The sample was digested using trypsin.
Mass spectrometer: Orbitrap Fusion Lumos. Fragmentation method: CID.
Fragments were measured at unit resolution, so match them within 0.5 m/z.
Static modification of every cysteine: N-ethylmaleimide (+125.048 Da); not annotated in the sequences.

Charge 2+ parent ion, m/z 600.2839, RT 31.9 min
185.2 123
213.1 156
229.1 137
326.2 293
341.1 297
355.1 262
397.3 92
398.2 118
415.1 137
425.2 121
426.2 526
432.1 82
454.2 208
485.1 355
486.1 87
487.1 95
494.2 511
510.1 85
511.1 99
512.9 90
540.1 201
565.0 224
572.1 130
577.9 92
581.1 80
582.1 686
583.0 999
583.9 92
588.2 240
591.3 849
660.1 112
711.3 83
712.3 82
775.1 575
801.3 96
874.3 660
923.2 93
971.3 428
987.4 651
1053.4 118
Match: IDSGDMAYISK
Match probability: 0.99
Alternative assignments: n/a
Chemical formula: C51H82N12O19S; Theoretical neutral mass: 1198.5540 Da; Error: -0.6 ppm; Share of listed intensity explained: 19%; Observed mass: 1198.553 Da; Stretches of unproven order: I1-D2, S3-M6, Y8-S10
Fragment ions:
185.2 123 n/a
213.1 156 n/a
229.1 137 b2
326.2 293 n/a
341.1 297 n/a
355.1 262 b4-H2O
397.3 92 n/a
398.2 118 n/a
415.1 137 n/a
425.2 121 n/a
426.2 526 n/a
432.1 82 n/a
454.2 208 n/a
485.1 355 n/a
486.1 87 n/a
487.1 95 n/a
494.2 511 n/a
510.1 85 y4
511.1 99 n/a
512.9 90 n/a
540.1 201 n/a
565.0 224 n/a
572.1 130 n/a
577.9 92 n/a
581.1 80 y5
582.1 686 n/a
583.0 999 n/a
583.9 92 n/a
588.2 240 n/a
591.3 849 prec-H2O++
660.1 112 n/a
711.3 83 n/a
712.3 82 n/a
775.1 575 n/a
801.3 96 n/a
874.3 660 n/a
923.2 93 n/a
971.3 428 y9
987.4 651 n/a
1053.4 118 b10